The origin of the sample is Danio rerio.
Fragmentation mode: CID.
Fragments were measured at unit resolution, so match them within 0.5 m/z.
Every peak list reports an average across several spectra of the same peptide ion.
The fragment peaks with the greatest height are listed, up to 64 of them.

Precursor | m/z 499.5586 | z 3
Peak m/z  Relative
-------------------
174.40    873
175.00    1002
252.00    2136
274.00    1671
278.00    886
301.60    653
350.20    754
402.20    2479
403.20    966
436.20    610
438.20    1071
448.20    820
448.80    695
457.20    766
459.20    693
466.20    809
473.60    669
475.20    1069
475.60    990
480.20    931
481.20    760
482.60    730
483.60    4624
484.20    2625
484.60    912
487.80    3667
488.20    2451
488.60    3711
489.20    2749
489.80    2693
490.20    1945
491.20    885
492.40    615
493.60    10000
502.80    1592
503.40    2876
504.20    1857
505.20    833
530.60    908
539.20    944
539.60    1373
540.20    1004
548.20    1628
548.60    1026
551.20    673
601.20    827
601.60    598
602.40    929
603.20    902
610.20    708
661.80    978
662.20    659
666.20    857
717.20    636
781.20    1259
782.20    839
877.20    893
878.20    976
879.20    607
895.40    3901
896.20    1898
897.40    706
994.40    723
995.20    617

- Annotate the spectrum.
  - 175.00: y1+
- 274.00: y2+
- 402.20: y3+
- 503.40: y4+
- 602.40: y5+
- 301.60: y5++
- 473.60: y8++
- 610.20: y11++
- 278.00: b2+
- 436.20: b4+
- 551.20: b5+
- 666.20: b6+
- 781.20: b7+
- 895.40: b8+
- 448.20: b8++
- 994.40: b9+
- 548.20: b10++
- 661.80: b12++
- 877.20: b8-H2O+
- 488.60: b9-H2O++
- 539.20: b10-H2O++
- 493.60: prec-H2O+++

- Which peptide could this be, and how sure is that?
  * YNSADDDNVTQVR [near certain, 99%]